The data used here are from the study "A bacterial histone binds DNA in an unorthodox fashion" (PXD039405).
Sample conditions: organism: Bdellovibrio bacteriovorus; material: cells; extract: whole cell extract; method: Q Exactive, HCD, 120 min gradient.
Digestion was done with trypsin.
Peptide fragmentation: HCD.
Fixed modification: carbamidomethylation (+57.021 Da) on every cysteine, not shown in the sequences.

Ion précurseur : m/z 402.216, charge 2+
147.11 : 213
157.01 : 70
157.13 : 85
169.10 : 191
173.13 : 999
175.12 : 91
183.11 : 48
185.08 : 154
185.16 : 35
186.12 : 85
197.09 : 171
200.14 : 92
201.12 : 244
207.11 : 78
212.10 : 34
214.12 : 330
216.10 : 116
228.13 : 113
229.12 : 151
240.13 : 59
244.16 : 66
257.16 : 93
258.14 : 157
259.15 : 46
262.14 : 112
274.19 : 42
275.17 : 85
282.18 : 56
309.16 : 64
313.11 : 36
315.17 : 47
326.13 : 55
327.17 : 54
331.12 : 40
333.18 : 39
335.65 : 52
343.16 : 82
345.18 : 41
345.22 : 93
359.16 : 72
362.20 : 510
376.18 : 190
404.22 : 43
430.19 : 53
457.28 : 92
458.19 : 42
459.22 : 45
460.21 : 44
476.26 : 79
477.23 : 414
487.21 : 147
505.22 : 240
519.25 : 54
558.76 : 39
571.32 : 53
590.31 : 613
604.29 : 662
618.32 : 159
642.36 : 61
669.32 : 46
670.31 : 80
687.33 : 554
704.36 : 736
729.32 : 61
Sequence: VNLDSQK [near certain]
Mods: none
Molecular formula: C33H58N10O13
Bonds covered: 6 of 6
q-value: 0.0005
Species: Bdellovibrio bacteriovorus
Precursor neutral mass: 802.417 Da
Fragment assignments: 704.36 (y6), 590.31 (y5), 687.33 (y6-NH3), 362.20 (y3), 477.23 (y4), 214.12 (b2), 201.12 (int(LD-CO)), 147.11 (y1), 197.09 (b2-NH3), 258.14 (y2-NH3), 229.12 (int(LD)), 216.10 (int(SQ)), 228.13 (int(NL)), 257.16 (y2-H2O), 200.14 (int(NL-CO)), 186.12 (a2), 275.17 (y2), 343.16 (int(NLD)), 430.19 (int(NLDS)), 459.22 (y4-H2O), 460.21 (y4-NH3), 345.18 (y3-NH3), 331.12 (int(DSQ)), 313.11 (int(DSQ-H2O))